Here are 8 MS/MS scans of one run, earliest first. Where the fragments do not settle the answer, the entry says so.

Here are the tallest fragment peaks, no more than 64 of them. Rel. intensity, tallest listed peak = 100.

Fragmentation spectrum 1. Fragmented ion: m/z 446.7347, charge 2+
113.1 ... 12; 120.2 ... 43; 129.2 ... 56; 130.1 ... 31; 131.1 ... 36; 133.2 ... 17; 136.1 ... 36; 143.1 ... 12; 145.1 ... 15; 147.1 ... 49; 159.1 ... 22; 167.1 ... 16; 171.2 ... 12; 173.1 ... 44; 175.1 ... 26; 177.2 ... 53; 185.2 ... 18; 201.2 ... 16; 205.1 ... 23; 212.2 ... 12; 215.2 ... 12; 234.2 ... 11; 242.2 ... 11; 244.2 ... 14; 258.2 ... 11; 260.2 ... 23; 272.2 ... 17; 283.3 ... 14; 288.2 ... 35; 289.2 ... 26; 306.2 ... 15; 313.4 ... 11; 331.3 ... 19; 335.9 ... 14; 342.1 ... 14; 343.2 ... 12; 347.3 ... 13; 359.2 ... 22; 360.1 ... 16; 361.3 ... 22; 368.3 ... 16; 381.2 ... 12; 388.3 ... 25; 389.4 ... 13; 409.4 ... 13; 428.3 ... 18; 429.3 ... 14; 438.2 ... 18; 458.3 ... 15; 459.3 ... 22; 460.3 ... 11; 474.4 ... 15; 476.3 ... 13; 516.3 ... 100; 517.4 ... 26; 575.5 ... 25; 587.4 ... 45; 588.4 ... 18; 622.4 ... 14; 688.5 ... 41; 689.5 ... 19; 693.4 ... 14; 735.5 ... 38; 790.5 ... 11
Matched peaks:
175.1	y1 +R
289.2	y3 +GG
388.3	y4 +V
459.3	y5 +A
516.3	y6 +G
587.4	y7 +A
688.5	y8 +T
205.1	b2 +GF
306.2	b3 +T
215.2	y2-NH3
272.2	y3-NH3
288.2	b3-H2O
359.2	b4-H2O
177.2	a2
120.2	imm. F
517.4	y6 isotope
588.4	y7 isotope
689.5	y8 isotope
Candidate: GFTAGAVGGR (very strong)
Formula: C38H61N13O12; Monoisotopic mass: 891.4563 Da; Mass error: -1.6 ppm; Share of listed intensity explained: 40%; Precursor neutral mass: 891.455 Da

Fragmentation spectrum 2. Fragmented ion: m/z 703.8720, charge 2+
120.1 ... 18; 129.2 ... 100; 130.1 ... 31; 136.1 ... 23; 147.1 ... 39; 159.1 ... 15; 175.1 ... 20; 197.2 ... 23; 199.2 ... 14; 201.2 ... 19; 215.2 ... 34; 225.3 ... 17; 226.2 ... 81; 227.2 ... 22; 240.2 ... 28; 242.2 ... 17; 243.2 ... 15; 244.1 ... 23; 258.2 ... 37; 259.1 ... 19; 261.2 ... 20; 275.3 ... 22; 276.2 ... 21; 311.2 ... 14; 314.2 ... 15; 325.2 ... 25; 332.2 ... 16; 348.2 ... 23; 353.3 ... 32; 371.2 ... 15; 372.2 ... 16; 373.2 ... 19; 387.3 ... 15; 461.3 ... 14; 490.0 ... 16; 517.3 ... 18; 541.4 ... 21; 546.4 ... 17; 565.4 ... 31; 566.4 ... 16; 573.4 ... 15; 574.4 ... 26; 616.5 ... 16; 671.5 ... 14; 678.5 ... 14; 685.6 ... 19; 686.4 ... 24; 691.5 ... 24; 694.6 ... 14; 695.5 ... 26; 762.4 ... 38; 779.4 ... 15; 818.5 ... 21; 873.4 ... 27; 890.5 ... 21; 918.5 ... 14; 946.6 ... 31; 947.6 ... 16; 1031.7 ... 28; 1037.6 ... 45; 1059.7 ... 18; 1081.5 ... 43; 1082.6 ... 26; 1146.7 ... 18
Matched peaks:
147.1	y1 +K
261.2	y2 +N
348.2	y3 +S
461.3	y4 +L
159.1	b2 +SA
671.5	b7
818.5	b8 +F
946.6	b9 +Q
1059.7	b10 +L
1146.7	b11 +S
129.2	y1-H2O
244.1	a3 or y2-NH3
120.1	imm. F
947.6	b9 isotope
Candidate: SALREGGFQLSNK (very strong)
Formula: C60H99N19O20; Monoisotopic mass: 1405.7314 Da; Mass error: -1.4 ppm; Share of listed intensity explained: 24%; Precursor neutral mass: 1405.729 Da

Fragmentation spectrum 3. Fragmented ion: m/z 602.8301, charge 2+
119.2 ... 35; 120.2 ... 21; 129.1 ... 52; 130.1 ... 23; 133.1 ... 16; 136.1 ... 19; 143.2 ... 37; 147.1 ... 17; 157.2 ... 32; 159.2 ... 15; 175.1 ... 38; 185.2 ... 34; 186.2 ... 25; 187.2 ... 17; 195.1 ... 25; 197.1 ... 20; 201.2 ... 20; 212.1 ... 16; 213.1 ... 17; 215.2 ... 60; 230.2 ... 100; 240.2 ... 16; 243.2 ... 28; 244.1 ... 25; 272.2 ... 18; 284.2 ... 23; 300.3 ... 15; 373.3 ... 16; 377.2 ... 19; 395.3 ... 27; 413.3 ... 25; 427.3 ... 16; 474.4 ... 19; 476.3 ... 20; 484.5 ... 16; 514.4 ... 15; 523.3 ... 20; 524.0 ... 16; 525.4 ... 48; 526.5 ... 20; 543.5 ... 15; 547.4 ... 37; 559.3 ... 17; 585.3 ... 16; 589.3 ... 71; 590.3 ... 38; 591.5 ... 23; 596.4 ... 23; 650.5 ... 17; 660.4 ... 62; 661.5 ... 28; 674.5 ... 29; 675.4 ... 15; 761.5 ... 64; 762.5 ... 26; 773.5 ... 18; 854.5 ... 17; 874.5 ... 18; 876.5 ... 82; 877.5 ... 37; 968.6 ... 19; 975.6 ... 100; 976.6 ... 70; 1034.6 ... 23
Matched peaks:
175.1	y1 +R
476.3	y4 +LTS
547.4	y5 +A
660.4	y6 +L
761.5	y7 +T
876.5	y8 +D
975.6	y9 +V
230.2	b2 +TQ
157.2	y1-H2O
212.1	b2-H2O
213.1	b2-NH3
427.3	b4-NH3
661.5	y6 isotope
762.5	y7 isotope
877.5	y8 isotope
976.6	y9 isotope
Candidate: TQVDTLALTSR (very strong)
Formula: C50H89N15O19; Monoisotopic mass: 1203.6459 Da; Mass error: -0.2 ppm; Share of listed intensity explained: 39%; Precursor neutral mass: 1203.646 Da

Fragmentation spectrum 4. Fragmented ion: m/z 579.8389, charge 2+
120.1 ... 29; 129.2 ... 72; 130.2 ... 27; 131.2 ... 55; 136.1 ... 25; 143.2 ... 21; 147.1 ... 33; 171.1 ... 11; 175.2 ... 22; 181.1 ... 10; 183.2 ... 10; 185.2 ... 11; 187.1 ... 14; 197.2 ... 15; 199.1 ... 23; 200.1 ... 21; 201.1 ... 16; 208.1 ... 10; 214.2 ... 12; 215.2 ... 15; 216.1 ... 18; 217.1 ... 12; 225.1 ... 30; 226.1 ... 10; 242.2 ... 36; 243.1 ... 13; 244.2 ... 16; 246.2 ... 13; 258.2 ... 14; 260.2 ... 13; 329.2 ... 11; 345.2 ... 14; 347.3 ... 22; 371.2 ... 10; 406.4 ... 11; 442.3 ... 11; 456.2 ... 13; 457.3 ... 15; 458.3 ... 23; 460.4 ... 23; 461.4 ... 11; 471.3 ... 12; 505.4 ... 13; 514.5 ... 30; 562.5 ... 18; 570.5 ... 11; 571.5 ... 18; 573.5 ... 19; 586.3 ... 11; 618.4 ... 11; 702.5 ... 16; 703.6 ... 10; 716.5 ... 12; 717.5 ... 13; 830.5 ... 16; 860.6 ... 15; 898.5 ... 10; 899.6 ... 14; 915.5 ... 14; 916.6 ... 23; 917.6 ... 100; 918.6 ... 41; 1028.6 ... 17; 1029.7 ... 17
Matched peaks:
147.1	y1 +K
246.2	y2 +V
347.3	y3 +T
460.4	y4 +L
573.5	y5 +L
702.5	y6 +E
830.5	y7 +Q
917.6	y8 +S
242.2	b2 +LQ
329.2	b3 +S
457.3	b4 +Q
586.3	b5 +E
129.2	y1-H2O
442.3	y4-H2O
899.6	y8-H2O
1028.6	y9-NH3
514.5	y9-H2O 2+
225.1	b2-NH3
214.2	a2
918.6	y8 isotope
Candidate: LQSQELLTVK (very strong)
Formula: C51H91N13O17; Monoisotopic mass: 1157.6656 Da; Mass error: -2.0 ppm; Share of listed intensity explained: 43%; Precursor neutral mass: 1157.663 Da

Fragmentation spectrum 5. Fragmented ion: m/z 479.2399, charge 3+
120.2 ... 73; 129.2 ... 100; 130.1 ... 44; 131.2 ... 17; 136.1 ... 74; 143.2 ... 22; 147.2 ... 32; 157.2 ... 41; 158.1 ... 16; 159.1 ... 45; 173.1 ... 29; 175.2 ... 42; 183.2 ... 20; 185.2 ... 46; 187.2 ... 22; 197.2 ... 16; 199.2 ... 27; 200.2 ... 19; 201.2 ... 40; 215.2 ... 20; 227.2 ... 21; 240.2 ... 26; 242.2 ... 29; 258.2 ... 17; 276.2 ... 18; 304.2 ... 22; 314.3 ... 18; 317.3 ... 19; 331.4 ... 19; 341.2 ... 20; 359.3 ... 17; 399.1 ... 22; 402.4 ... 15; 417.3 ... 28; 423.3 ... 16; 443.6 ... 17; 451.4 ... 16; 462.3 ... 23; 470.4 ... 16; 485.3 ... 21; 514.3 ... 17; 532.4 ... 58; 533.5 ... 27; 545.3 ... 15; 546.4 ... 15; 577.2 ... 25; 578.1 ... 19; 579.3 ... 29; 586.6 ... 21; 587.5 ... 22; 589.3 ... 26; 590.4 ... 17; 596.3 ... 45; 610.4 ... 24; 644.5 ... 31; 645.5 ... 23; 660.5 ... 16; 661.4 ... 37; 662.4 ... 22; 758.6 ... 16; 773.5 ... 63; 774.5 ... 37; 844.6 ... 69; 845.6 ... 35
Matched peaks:
175.2	y1 +R
304.2	y2 +E
417.3	y3 +L
532.4	y4 +D
661.4	y5 +E
331.4	y5 2+
258.2	b2 +EQ
157.2	y1-H2O
514.3	y4-H2O
240.2	b2-H2O
120.2	imm. F
Candidate: EQLKEFEDLER (very strong)
Formula: C62H98N16O23; Monoisotopic mass: 1434.6991 Da; Mass error: -0.8 ppm; Share of listed intensity explained: 20%; Precursor neutral mass: 1434.698 Da

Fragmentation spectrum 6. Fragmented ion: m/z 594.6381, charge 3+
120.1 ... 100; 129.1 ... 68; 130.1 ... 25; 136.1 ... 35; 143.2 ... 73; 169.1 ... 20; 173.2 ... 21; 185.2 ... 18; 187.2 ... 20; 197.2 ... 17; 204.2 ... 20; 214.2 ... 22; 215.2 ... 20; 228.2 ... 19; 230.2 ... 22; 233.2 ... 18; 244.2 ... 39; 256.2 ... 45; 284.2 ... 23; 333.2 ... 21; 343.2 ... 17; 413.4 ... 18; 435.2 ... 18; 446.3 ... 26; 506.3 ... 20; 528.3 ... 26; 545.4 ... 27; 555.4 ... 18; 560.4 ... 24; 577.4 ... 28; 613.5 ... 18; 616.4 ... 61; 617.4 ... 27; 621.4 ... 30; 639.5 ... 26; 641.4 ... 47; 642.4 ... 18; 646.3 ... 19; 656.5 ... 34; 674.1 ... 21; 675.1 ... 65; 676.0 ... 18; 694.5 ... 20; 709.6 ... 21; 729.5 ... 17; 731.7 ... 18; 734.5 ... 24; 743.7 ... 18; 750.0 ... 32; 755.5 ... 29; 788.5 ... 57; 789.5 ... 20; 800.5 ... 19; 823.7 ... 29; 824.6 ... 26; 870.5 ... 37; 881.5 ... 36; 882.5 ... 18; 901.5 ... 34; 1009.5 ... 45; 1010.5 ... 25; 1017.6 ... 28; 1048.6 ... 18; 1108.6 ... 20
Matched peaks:
435.2	y3 +C(+57.02)QK
506.3	y4 +A
621.4	y5 +D
734.5	y6 +I
881.5	y7 +F
143.2	b2 2+ +RQ
528.3	b4 +EN
641.4	b5 +I
788.5	b6 +F
901.5	b7 +L
1048.6	b8 +F
129.1	a1 or y1-H2O
120.1	imm. F
642.4	b5 isotope
789.5	b6 isotope
882.5	y7 isotope
Candidate: RQENIFLFIDAC(+57.02)QK (very strong)
Formula: C79H124N22O23S; Monoisotopic mass: 1780.8930 Da; Mass error: -0.3 ppm; Share of listed intensity explained: 33%; Precursor neutral mass: 1780.892 Da

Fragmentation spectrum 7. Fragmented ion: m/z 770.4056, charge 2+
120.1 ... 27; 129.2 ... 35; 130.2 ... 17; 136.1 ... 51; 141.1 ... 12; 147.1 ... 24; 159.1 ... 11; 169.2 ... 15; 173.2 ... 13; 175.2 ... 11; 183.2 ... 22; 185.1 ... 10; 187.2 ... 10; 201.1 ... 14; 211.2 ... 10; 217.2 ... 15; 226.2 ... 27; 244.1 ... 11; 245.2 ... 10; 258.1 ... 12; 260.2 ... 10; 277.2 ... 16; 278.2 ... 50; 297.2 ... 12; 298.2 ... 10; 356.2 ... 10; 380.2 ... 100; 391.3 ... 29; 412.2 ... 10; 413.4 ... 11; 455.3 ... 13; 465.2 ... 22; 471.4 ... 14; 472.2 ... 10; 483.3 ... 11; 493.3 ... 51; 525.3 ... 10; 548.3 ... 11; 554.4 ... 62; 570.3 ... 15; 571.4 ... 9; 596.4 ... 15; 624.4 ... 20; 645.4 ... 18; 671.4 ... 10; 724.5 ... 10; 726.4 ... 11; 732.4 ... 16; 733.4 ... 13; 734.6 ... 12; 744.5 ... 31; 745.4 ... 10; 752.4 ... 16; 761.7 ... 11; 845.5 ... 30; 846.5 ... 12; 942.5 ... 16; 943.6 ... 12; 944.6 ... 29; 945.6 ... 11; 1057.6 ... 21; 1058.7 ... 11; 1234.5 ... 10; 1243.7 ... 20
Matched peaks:
147.1	y1 +K
744.5	y6
845.5	y7 +T
944.6	y8 +V
1057.6	y9 +L
1243.7	y10 +W
169.2	b2 +AP
297.2	b3 +Q
483.3	b4 +W
596.4	b5 +L
129.2	y1-H2O
465.2	b4-H2O
141.1	a2
455.3	a4
761.7	p-H2O 2+
159.1	imm. W
745.4	y6 isotope
846.5	y7 isotope
945.6	y8 isotope
1058.7	y9 isotope
Candidate: APQWLVTPEEIEK (very strong)
Formula: C71H110N16O22; Monoisotopic mass: 1538.7981 Da; Mass error: -0.9 ppm; Share of listed intensity explained: 30%; Precursor neutral mass: 1538.797 Da

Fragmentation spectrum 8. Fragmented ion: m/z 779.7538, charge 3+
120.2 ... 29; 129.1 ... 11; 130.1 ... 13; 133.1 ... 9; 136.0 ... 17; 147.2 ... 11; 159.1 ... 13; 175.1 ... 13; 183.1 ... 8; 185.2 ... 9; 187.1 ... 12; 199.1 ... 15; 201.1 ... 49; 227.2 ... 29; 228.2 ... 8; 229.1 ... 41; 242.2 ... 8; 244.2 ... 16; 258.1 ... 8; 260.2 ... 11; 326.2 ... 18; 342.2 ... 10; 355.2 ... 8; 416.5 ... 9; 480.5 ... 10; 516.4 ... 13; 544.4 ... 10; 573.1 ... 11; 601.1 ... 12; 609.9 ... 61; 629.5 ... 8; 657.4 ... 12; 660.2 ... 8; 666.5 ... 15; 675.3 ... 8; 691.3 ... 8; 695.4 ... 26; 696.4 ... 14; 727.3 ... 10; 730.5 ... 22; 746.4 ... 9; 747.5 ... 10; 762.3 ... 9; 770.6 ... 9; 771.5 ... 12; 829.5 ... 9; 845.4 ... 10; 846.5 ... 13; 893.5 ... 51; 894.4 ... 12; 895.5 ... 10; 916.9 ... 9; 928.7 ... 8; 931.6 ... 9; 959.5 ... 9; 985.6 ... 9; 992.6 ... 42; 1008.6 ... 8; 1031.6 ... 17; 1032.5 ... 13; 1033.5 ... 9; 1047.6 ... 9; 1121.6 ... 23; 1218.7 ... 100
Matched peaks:
147.2	y1 +K
260.2	y2 +L
1047.6	y18 2+
244.2	b2 +DQ
746.4	b6
845.4	b7 +V
1121.6	b9 +EF
129.1	y1-H2O
130.1	y1-NH3
242.2	y2-H2O
120.2	imm. F
136.0	imm. Y
Candidate: DQLYLLVEFAQHGSLISYLK (weak)
Precursor neutral mass: 2336.240 Da

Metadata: Species: Exaiptasia diaphana. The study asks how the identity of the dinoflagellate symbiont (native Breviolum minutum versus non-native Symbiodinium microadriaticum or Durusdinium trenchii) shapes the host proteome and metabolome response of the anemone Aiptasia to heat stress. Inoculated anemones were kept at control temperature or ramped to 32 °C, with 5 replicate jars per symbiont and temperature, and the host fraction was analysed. Sample details: material: host tissue fraction (symbionts removed). Protease used: trypsin. Spectra were recorded on Orbitrap Fusion Lumos using HCD fragmentation. Low-resolution MS/MS; allow 0.5 m/z on fragment masses.